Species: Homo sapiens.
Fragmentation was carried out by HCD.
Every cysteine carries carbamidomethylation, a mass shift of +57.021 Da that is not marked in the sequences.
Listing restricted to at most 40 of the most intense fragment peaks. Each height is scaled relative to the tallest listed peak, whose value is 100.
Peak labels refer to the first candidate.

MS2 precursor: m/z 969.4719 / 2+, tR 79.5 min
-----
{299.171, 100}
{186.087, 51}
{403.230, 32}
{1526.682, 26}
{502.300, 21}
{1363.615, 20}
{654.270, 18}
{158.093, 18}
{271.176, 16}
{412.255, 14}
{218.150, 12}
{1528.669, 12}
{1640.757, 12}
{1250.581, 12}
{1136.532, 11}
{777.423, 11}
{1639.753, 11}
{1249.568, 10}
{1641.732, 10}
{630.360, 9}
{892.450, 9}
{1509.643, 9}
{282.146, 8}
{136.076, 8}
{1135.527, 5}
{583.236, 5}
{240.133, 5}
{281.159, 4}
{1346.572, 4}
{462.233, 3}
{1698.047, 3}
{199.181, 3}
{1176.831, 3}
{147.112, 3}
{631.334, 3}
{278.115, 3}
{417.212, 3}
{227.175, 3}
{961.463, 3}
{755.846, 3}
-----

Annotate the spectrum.
136.076: Imm-Y
147.112: y1
158.093: a2
186.087: b2
199.181: int. II-CO
218.150: y2
227.175: int. II
271.176: a3
278.115: int. YN
281.159: b3-H2O
282.146: b3-NH3
299.171: b3
403.230: y4
412.255: b4
502.300: y5
630.360: y6
777.423: y7
892.450: y8
1135.527: y10
1249.568: y11
1250.581: y11 isotope
1346.572: y12-NH3
1363.615: y12
1509.643: y13-NH3
1526.682: y13
1639.753: y14
1640.757: y14 isotope

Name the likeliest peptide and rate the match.
  NAIIYNNNEDFQVGQAK | confident

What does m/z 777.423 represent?
The peak at m/z 777.423 is y7: the last 7 residues (FQVGQAK), charge 1+.

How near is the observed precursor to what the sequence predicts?
The mass error is +0.7 ppm, as the calculated m/z is 969.4712.

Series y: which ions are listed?
y1, y2, y4, y5, y6, y7, y8, y10, y11, y12, y13 and y14.

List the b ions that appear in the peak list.
b2, b3 and b4.